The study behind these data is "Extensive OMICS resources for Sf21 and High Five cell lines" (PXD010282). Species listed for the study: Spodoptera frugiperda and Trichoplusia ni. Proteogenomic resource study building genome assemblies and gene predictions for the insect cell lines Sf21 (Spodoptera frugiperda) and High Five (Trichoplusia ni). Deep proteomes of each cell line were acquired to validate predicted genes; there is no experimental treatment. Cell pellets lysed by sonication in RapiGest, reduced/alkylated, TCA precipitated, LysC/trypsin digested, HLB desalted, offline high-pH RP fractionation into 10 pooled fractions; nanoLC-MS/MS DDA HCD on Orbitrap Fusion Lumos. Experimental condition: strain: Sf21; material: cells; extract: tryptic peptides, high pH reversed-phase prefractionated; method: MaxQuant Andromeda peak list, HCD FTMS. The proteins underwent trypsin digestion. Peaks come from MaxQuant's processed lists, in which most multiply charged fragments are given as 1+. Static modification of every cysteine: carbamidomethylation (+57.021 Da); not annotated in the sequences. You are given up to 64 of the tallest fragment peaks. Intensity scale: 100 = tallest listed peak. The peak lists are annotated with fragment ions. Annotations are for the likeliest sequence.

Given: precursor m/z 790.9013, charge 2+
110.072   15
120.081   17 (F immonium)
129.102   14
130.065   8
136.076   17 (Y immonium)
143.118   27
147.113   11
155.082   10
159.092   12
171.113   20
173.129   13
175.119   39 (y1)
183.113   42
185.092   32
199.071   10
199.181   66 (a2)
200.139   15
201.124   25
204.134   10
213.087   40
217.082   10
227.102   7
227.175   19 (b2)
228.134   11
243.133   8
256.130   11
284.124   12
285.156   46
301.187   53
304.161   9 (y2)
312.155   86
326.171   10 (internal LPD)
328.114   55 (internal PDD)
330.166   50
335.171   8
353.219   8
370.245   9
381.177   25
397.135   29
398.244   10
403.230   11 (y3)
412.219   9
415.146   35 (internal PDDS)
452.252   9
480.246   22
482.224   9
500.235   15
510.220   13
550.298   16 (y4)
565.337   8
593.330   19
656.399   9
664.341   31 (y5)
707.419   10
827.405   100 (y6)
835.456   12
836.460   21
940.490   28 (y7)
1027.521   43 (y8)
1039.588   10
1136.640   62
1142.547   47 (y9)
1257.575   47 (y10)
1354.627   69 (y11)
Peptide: ILPDDSIYNFVER
How sure: 99%
Modifications: none
Molecular formula: C72H109N17O23
Precursor error: -0.1 ppm
Intensity explained: 42%
From protein: Protoporphyrinogen oxidase (LOC118268471, A0A2H1WFD0)
Protein positions: 140-152
Residues whose order the peaks leave open: none